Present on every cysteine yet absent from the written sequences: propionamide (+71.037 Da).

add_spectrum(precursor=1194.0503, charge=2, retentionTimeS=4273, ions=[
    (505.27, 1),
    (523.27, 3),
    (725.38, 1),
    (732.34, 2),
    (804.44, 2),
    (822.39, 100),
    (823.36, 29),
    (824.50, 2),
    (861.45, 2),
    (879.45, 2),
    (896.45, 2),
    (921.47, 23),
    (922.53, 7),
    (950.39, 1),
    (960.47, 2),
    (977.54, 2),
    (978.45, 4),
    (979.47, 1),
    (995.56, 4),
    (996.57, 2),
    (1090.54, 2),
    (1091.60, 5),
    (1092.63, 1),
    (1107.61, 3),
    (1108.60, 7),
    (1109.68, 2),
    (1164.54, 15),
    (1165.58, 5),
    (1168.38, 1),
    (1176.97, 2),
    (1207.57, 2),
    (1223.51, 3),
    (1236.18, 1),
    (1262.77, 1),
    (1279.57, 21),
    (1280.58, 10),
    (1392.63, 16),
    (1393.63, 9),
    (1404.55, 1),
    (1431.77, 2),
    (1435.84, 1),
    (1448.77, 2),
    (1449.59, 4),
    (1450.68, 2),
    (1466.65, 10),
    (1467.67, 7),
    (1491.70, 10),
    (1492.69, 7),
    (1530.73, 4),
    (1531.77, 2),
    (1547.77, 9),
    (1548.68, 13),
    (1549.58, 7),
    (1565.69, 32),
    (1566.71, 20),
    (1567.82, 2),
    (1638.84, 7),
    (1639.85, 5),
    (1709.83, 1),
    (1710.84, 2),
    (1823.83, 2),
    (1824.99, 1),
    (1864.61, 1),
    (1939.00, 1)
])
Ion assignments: y4 = 523.27; y7 = 822.39; y8 = 921.47; y9 = 1107.61; y10 = 1164.54; y11 = 1279.57; y12 = 1392.63; y13 = 1491.70; y14 = 1638.84; b9 = 995.56; b10 = 1108.60; b11 = 1223.51; b12 = 1280.58; b13 = 1466.65; b14 = 1565.69; y7-H2O = 804.44; b9-NH3 = 978.45; b10-NH3 = 1091.60; b13-H2O = 1448.77; b13-NH3 = 1449.59; b14-H2O = 1547.77; b14-NH3 = 1548.68; y7 M+1 = 823.36; y8 M+1 = 922.53; b9-NH3 M+1 = 979.47; b9 M+1 = 996.57; b10-NH3 M+1 = 1092.63; b10 M+1 = 1109.68; y10 M+1 = 1165.58; y12 M+1 = 1393.63; b13-NH3 M+1 = 1450.68; b13 M+1 = 1467.67; y13 M+1 = 1492.69; b14-NH3 M+1 = 1549.58; b14 M+1 = 1566.71; y14 M+1 = 1639.85
Putative IDs:
1. FAETDNAFVIDGWVPSDQYGR (firm)
Molecular formula: C108H151N27O35 | Monoisotopic mass: 2386.0866 Da | Precursor mass error: -0.2 ppm | Explained intensity: 90% | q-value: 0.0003 | Neutral mass: 2386.086 Da | Stretches of unproven order: F1-A7, P15-D17, Q18-R21

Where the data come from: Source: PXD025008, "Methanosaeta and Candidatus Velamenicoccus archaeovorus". Sample conditions: run type: fraction series; organism: Methanosaeta and Candidatus Velamenicoccus archaeovorus (enrichment culture); material: cells; medium: methanogenic medium with limonene as carbon source; fraction: gel slice 02. The protease here was trypsin. Instrument = LTQ Orbitrap Velos; fragmentation = CID. Expect fragment mass errors of up to 0.5 m/z.